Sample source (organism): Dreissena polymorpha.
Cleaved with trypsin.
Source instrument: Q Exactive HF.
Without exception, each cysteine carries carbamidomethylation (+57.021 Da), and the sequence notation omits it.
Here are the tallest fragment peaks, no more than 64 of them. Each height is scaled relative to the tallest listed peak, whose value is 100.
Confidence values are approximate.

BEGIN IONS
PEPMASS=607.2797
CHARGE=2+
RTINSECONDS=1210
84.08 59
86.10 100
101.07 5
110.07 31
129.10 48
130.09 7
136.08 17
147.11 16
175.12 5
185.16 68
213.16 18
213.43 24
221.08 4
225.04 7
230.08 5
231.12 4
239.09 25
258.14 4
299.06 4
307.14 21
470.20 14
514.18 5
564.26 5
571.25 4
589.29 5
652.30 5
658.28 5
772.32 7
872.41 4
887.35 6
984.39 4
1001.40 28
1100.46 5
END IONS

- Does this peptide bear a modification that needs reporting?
  None to report.

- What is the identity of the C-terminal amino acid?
  Lysine (K)

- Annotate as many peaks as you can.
  147.11 -> y1; 307.14 -> y2; 470.20 -> y3; 571.25 -> y4; 658.28 -> y5; 772.32 -> y6; 887.35 -> y7; 1001.40 -> y8; 1100.46 -> y9; 213.16 -> b2; 129.10 -> y1-H2O; 130.09 -> y1-NH3; 185.16 -> a2; 230.08 -> internal ND; 84.08 -> immonium K-NH3; 86.10 -> immonium L/I; 136.08 -> immonium Y

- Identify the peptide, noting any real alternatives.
  IVNDNSTYCK - confident

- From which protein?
  Nucleolar protein 56 (DPMN_168281, A0A9D4IVS5), residues 206 to 215; number of other genes with the same peptide: 1.

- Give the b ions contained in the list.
  b2.

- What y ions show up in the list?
  y1, y2, y3, y4, y5, y6, y7, y8 and y9.

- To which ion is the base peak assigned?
  Ion immonium L/I is the peak at m/z 86.10: the immonium ion of leucine or isoleucine.